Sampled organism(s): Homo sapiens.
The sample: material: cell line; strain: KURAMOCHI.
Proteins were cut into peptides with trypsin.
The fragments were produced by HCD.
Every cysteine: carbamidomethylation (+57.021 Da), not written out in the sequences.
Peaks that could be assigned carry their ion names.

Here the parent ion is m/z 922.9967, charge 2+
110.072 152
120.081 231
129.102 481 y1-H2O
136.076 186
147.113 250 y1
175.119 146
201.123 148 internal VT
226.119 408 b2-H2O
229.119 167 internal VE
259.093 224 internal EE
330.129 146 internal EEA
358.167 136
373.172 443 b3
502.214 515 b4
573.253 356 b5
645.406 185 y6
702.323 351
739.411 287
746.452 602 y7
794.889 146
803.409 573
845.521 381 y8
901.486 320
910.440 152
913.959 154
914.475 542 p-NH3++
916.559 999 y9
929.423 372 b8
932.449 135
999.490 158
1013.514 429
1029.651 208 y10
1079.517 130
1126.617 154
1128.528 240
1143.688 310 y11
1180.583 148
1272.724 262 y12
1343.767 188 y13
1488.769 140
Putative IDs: {"[Carbamyl]-TVEEAENIAVTSGVVRK": 0.99}
Precursor mass error: +8.1 ppm
Explained intensity: 62%
Bonds covered: 10 of 16
From protein: Gamma-synuclein (SNCG, O76070)
Species: Homo sapiens
Residues the ladder does not order: T1-E3, S12-R16